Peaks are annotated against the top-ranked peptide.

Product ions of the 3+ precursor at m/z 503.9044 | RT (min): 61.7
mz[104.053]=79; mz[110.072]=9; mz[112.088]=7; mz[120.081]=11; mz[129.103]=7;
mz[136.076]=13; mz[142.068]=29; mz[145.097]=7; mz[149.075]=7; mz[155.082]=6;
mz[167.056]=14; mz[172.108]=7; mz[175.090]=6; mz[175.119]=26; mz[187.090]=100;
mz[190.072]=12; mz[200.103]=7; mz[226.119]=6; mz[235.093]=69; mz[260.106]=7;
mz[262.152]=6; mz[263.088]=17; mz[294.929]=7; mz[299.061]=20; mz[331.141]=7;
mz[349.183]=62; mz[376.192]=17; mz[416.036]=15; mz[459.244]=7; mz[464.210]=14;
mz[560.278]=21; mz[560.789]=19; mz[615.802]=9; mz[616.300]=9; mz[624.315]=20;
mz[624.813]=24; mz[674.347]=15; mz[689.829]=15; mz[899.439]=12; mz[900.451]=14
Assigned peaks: {"104.053": "imm M", "112.088": "imm R-NH3", "172.108": "internal-QA-CO", "175.119": "y1", "200.103": "internal-QA", "235.093": "a2", "260.106": "internal-MQ", "262.152": "y2", "263.088": "b2", "331.141": "internal-MQA", "349.183": "y3", "459.244": "y8++", "464.210": "y4", "560.278": "y10++", "615.802": "y11-NH3++", "616.300": "y11-NH3++ M+1", "624.315": "y11++", "624.813": "y11++ M+1", "674.347": "y6", "689.829": "y12++", "900.451": "y8-NH3"}
Proposed peptide: MMQAMSRPLN(deam)SSR 0.99
Theoretical neutral mass: 1508.6898 Da
Error: +1.0 ppm
Intensity explained: 58%
Bonds covered: 9 of 12
From protein: Enoyl-CoA hydratase/isomerase domain-containing protein (LtaPh_3633800, A0A640KUU3)
Residues: 228-240
Residues whose order the peaks leave open: A4-M5, S6-R7, P8-L9

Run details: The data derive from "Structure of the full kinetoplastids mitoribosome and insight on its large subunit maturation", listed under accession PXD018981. The study's record names Leishmania tarentolae and Trypanosoma cruzi cruzi. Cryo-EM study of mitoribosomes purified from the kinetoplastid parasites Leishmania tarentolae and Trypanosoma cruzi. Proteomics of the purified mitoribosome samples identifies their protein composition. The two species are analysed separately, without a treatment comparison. Protease for the digest: trypsin. Note that the instrument was Q Exactive.